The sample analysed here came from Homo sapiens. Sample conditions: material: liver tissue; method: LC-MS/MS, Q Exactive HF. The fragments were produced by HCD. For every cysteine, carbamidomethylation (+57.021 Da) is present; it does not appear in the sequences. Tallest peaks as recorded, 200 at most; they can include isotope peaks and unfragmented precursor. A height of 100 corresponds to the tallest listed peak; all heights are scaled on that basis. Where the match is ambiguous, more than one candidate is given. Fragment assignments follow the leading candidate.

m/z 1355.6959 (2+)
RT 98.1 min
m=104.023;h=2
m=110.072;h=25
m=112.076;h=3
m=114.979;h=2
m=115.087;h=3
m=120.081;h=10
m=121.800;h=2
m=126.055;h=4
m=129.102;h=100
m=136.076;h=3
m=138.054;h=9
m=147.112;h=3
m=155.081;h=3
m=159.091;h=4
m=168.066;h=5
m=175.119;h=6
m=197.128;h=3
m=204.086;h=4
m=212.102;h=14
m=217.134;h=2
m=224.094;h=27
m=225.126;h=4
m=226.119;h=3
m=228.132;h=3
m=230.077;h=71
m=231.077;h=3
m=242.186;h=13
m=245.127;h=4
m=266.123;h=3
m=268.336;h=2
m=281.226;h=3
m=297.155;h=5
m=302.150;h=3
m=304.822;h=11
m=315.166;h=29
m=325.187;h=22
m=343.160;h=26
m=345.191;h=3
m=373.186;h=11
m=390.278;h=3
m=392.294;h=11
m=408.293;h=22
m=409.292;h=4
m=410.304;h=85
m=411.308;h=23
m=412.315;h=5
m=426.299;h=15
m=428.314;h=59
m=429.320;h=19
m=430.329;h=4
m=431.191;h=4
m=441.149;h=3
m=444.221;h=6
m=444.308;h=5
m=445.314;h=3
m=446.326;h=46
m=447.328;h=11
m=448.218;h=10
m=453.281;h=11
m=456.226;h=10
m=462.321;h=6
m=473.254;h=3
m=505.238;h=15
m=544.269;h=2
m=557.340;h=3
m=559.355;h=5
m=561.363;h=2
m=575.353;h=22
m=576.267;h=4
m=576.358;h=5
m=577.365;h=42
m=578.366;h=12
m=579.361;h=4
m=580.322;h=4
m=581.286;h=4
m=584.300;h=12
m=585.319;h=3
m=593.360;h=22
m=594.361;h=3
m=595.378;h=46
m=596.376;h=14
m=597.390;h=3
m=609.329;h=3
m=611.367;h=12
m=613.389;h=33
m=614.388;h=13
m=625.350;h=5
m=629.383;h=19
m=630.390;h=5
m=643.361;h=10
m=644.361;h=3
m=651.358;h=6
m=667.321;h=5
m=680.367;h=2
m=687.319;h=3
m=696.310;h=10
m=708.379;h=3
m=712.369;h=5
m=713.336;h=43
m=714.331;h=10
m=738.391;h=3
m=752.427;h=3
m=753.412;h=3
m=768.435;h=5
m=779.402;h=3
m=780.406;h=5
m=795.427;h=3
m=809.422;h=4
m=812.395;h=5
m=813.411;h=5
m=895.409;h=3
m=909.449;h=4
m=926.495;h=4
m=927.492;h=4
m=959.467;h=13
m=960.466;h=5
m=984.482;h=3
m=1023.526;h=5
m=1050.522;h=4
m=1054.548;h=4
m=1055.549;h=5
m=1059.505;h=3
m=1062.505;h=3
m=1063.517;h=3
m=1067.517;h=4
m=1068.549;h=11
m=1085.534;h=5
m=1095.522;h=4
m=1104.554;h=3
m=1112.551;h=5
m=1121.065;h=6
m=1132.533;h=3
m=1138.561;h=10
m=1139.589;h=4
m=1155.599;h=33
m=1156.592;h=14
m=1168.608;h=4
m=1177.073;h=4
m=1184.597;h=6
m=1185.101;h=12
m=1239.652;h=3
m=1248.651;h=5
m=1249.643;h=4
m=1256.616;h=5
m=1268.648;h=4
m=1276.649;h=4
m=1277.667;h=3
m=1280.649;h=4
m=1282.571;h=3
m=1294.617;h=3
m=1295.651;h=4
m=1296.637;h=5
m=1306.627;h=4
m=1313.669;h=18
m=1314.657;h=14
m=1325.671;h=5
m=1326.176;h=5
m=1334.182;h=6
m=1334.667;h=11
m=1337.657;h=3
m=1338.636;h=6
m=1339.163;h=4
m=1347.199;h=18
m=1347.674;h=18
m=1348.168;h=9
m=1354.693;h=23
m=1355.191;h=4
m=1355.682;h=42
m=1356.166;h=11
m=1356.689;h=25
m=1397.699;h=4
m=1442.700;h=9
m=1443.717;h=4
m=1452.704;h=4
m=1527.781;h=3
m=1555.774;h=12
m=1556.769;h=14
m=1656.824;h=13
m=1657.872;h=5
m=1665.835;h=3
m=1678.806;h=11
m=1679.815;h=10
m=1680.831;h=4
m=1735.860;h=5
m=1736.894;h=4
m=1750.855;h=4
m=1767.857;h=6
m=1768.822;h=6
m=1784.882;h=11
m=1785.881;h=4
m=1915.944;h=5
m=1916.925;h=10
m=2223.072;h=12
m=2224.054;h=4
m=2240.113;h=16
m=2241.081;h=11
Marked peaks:
y4	448.218
y5	505.238
y6	576.267
y7	713.336
y8	812.395
y9	959.467
y12	1256.616
y13	1313.669
y14	1442.700
y16	1656.824
y17	1784.882
y18	1915.944
y21	2240.113
y22 2+	1184.597
y24 2+	1276.649
b2	230.077
b3	343.160
b7	795.427
b9	1054.548
b10	1155.599
b11	1268.648
b12	1397.699
b14	1555.774
y4-NH3	431.191
y7-NH3	696.310
y13-H2O	1295.651
y13-NH3	1296.637
y17-NH3	1767.857
y20-NH3 2+	1063.517
y21-NH3	2223.072
b8-NH3	909.449
b10-NH3	1138.561
b24-H2O 2+	1280.649
a3	315.166
a14	1527.781
precursor 2+	1355.682
AGP internal	226.119
HAG internal	266.123
GPF internal	302.150
PNL internal	325.187
AGPF internal	373.186
IKPN internal	453.281
PNLM internal	456.226
PVFVH internal	580.322
PVFVHA internal	651.358
Imm-H	110.072
Imm-F	120.081
b2 13C	231.077
y9 13C	960.466
y22 2+ 13C	1185.101
b14 13C	1556.769
y17 13C	1785.881
Candidate: [Carbamyl]-DAIKPNLMQTLEGTPVFVHAGPFAN [0.90]
Modifications: carbamylation on the N-terminus | Calculated monoisotopic mass: 2709.3585 Da | Explained intensity: 32% | Measured neutral mass: 2709.377 Da | Order taken from the database: P5-L7, P15-V16, P22-N25